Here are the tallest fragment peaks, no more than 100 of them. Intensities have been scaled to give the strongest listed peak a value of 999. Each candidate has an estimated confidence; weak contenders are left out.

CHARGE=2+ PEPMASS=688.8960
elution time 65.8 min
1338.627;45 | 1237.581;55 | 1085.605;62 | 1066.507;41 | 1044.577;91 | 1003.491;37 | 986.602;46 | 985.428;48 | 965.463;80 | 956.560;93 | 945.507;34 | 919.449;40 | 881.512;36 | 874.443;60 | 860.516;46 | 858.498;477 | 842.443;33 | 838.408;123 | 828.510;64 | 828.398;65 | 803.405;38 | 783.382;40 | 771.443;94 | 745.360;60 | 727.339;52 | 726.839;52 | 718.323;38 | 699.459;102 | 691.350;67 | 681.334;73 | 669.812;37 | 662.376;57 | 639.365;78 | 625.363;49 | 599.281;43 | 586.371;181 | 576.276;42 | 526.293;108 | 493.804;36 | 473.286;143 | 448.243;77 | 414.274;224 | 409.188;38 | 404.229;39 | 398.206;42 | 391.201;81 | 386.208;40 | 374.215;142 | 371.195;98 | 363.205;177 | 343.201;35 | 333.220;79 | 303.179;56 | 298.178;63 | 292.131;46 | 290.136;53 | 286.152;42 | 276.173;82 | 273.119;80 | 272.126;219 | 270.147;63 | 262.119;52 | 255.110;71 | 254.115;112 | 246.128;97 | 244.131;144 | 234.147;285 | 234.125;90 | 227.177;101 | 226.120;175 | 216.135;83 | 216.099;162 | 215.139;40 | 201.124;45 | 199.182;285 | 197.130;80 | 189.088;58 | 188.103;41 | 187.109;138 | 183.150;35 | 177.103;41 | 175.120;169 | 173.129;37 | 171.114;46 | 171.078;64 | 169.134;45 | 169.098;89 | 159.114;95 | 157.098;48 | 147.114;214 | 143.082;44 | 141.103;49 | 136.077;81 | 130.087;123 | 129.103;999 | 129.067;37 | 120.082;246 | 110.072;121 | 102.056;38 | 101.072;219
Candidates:
* VSGFKPVTIDVSK 99%
Modifications: none; Monoisotopic mass: 1375.7711 Da; Mass error: +4.6 ppm; Share of listed intensity explained: 41%; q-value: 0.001; Neutral mass: 1375.777 Da; Cleavage: one end was not made by the enzyme; Residues whose order the peaks leave open: P6-V7, T8-I9
Peak labels:
F immonium	120.08
y1-H2O+	129.10
y1-NH3+	130.09
y1+	147.11
a2+	159.11
b2-H2O+	169.10
b2+	187.11
a3+	216.14
b3-H2O+	226.12
y2+	234.15
b3+	244.13
int(SGF)	292.13
int(PVT)	298.18
a4+	363.21
b4+	391.20
y4+	448.24
y9++	493.80
int(PVTID)	526.29
int(PVTIDV)	625.36
y12++	639.37
y6+	662.38
y8+	858.50
y9+	986.60
b10+	1044.58

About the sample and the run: Species sampled: Candida albicans. Sample details: material: isolated mitochondria; extract: FASP trypsin digest. Proteins were digested with trypsin. Acquisition details: instrument LTQ Orbitrap Elite, fragmentation HCD.